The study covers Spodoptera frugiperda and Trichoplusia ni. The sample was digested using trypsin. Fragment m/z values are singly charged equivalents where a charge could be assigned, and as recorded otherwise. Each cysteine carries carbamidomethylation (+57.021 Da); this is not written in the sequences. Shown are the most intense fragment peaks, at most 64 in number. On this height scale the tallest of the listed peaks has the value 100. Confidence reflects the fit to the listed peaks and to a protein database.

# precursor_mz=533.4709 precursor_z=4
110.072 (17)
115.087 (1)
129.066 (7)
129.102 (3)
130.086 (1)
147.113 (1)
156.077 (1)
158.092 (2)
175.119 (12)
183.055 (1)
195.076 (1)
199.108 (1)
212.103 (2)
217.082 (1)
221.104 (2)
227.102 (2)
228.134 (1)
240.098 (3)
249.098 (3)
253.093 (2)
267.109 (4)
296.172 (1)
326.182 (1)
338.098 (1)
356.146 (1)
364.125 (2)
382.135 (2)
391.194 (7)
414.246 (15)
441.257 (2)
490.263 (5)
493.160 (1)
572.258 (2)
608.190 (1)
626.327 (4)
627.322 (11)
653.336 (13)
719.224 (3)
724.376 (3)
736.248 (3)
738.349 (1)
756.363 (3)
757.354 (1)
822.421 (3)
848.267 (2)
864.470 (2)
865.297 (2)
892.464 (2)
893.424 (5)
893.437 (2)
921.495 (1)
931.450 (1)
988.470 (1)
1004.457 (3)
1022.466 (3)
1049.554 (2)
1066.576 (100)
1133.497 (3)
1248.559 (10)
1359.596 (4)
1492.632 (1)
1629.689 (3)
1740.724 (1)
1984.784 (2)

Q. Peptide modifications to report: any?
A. None.

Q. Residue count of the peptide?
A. Length: 17 residues.

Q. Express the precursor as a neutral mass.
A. 2129.854 Da, the result of (m/z minus 1.00728) times 4.

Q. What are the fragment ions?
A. 110.072 (imm H); 158.092 (y1-NH3); 175.119 (y1); 240.098 (b2-H2O); 356.146 (internal EPE); 364.125 (internal DEH-H2O); 382.135 (internal DEH); 391.194 (y3); 490.263 (y4); 627.322 (y5); 736.248 (b6-H2O); 738.349 (y6-H2O); 756.363 (y6); 757.354 (y6 13C); 865.297 (b7-H2O); 893.424 (y7); 1004.457 (y8-H2O); 1022.466 (y8); 1133.497 (y9-H2O); 1248.559 (y10); 1359.596 (y11-H2O); 1492.632 (y12); 1629.689 (y13); 1984.784 (y16-NH3)

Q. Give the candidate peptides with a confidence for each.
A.
  EQDEHDEPEEHEHVSER: firm

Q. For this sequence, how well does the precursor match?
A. The error is +1.1 ppm, given a calculated m/z of 533.4703.

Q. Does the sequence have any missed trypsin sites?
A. It has none.

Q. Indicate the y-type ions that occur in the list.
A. y1, y3, y4, y5, y6, y7, y8, y10, y12 and y13.